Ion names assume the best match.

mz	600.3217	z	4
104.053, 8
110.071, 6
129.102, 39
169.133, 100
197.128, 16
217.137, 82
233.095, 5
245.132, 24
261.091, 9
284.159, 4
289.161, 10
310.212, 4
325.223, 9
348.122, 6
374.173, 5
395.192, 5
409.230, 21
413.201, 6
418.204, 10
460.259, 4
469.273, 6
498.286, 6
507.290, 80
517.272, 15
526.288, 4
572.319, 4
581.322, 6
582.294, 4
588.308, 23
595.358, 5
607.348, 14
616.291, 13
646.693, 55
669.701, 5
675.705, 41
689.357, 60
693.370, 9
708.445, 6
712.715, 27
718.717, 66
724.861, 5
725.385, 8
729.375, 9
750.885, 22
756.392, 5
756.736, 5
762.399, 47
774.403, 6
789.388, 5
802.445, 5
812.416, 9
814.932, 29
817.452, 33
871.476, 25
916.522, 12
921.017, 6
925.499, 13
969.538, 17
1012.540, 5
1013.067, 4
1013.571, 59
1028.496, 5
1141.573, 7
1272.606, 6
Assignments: {"y3 +GGR": 289.16, "y4 +E": 418.20, "y5 +V": 517.27, "y6 +A": 588.31, "y7 +T": 689.36, "y8 +K": 817.45, "y8++": 409.23, "y9 +V": 916.52, "y10 +P": 1013.57, "y10++": 507.29, "y12++ +SI": 607.35, "y14++ +GD": 693.37, "y15++ +D": 750.89, "y16++ +K": 814.93, "y17++ +L": 871.48, "y17+++": 581.32, "y18++ +V": 921.02, "y19++ +P": 969.54, "y19+++": 646.69, "y20+++ +S": 675.71, "y21+++ +E": 718.72, "y22+++ +M": 762.40, "b2 +LM": 245.13, "b3 +E": 374.17, "b12": 1272.61, "y10-H2O++": 498.29, "a2": 217.14, "internal PV-CO": 169.13, "internal PV": 197.13, "internal ME-CO": 233.10, "internal ME": 261.09, "internal SPV": 284.16, "internal PVL": 310.21, "internal PVK": 325.22, "internal MES": 348.12, "internal ESPV": 413.20, "M immonium": 104.05}
Best match: LMESPVLKDGDSIPVKTAVEGGR - 99%
Mods: none; Chemical formula: C103H176N28O35S; Theoretical neutral mass: 2397.2574 Da; Mass error: +0.1 ppm; Share of listed intensity explained: 81%; From protein: Glycosyl hydrolase family 98 putative carbohydrate binding module (Amuc_1438, B2UKY7)

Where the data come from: The sample was obtained from Akkermansia muciniphila ATCC BAA-835. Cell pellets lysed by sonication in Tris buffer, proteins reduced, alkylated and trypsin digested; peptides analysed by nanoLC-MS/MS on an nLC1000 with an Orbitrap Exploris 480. Sample details: strain: MucT (ATCC BAA-835); material: cells; medium: basal medium; treatment: vehicle control; time: 21 h. The enzyme used for digestion was trypsin. The instrument in this experiment was Orbitrap Exploris 480; ions were fragmented by HCD.